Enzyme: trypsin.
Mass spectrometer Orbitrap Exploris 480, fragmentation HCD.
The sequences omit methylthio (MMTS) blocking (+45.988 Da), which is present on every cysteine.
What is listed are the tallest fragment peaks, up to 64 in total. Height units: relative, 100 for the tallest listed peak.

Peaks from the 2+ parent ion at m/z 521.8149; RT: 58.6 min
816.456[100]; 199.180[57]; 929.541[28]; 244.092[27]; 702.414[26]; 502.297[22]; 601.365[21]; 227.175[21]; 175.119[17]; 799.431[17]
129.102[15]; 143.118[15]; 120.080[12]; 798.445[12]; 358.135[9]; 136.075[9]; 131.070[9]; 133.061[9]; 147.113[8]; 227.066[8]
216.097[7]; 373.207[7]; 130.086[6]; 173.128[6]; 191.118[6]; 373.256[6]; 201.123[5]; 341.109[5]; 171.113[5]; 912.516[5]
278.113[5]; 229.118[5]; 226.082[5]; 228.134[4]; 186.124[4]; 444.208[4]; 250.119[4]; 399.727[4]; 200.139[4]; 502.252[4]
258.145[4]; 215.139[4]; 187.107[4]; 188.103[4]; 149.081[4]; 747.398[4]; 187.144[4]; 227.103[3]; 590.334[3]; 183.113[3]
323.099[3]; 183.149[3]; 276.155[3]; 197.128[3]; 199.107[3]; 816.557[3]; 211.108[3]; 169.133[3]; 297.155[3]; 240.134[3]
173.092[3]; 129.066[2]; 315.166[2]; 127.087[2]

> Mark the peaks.
175.119 y1 | 373.256 y3 | 502.297 y4 | 601.365 y5 | 702.414 y6 | 816.456 y7 | 929.541 y8 | 227.175 b2 | 798.445 y7-H2O | 799.431 y7-NH3 | 399.727 y7-H2O++ | 912.516 y8-NH3 | 199.180 a2 | 173.128 internal TV-CO | 183.113 internal TV-H2O | 188.103 internal NT-CO | 200.139 internal LN-CO | 201.123 internal TV | 211.108 internal VE-H2O | 216.097 internal NT | 228.134 internal LN | 229.118 internal VE | 297.155 internal NTV-H2O | 315.166 internal NTV | 444.208 internal NTVE

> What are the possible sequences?
ILNTVEVVR
Certainty: 0.99

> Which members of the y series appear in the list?
y1, y3, y4, y5, y6, y7 and y8.

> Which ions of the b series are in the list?
b2.

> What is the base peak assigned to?
The ion y7 accounts for m/z 816.456: the last 7 residues (NTVEVVR), charge 1+.